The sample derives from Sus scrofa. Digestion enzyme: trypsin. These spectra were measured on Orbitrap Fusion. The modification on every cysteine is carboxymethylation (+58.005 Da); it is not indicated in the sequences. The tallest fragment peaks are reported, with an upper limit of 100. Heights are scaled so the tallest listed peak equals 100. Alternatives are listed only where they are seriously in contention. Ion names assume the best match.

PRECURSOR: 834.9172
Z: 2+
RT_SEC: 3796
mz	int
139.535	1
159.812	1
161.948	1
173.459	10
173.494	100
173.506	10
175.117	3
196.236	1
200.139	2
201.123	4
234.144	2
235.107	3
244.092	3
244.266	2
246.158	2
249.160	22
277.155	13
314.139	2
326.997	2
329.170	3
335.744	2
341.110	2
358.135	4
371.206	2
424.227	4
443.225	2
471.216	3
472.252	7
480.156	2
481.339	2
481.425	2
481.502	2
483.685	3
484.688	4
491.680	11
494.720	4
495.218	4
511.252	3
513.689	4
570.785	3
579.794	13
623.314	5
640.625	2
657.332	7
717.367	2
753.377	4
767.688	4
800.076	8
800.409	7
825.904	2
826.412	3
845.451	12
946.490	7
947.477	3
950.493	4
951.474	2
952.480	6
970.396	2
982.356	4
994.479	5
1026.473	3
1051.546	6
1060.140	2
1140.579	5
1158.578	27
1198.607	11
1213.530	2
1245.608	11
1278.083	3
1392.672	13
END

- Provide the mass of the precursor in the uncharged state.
  1667.820 Da, i.e. (m/z − 1.00728) × 2.

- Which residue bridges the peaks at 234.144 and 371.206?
  A difference of 137.062 is observed; it matches histidine (H), residue mass 137.059.

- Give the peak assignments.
  y2: 234.144
y3: 371.206
y4: 472.252
y7: 845.451
y8: 946.490
y10: 1158.578
y10 2+: 579.794
y11: 1245.608
y11 2+: 623.314
y12: 1392.672
y13 2+: 753.377
b2: 277.155
b3: 424.227
b4: 511.252
y10-H2O: 1140.579
y10-H2O 2+: 570.785
a2: 249.160
precursor-H2O 2+: 825.904
precursor-NH3 2+: 826.412

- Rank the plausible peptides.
  1. YIFSPDTPYITHSK [firm, 99%]

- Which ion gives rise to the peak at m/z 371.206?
  What appears at m/z 371.206 is y3, namely the last 3 residues (HSK), charge 1+.